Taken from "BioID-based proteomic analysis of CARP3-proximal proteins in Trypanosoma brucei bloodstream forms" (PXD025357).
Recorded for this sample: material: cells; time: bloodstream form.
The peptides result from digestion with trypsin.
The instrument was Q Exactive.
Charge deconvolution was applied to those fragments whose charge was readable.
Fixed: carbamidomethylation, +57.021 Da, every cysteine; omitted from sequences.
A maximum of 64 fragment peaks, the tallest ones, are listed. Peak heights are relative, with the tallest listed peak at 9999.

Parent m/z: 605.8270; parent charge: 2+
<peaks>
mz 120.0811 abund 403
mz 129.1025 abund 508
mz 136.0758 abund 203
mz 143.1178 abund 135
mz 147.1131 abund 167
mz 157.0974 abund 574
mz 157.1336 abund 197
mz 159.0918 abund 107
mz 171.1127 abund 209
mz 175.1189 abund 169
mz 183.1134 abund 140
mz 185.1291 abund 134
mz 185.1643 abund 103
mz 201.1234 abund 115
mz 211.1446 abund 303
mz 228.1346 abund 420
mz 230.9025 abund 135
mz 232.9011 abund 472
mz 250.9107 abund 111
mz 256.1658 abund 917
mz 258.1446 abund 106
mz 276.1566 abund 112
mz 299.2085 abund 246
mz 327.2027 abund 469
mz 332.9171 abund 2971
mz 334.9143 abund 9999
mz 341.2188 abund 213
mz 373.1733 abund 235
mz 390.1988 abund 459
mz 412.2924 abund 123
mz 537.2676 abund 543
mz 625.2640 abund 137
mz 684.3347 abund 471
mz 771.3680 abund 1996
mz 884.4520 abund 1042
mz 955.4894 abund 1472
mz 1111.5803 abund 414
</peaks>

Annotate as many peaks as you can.
y1 at 147.1131, y2 at 276.1566, y3 at 390.1988, y4 at 537.2676, y5 at 684.3347, y6 at 771.3680, y7 at 884.4520, y8 at 955.4894, y10 at 1111.5803, b2 at 157.0974, b3 at 256.1658, b4 at 327.2027, y2-H2O at 258.1446, y3-NH3 at 373.1733, a2 at 129.1025, a4 at 299.2085, internal-GVA at 228.1346, internal-GVAI at 341.2188, F immonium at 120.0811

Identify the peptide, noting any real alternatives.
VGVAISFFNEK
Estimated probability: 0.99

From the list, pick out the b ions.
b2, b3 and b4.

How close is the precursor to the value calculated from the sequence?
The calculated m/z equals 605.8270; accordingly, the error equals +0.1 ppm.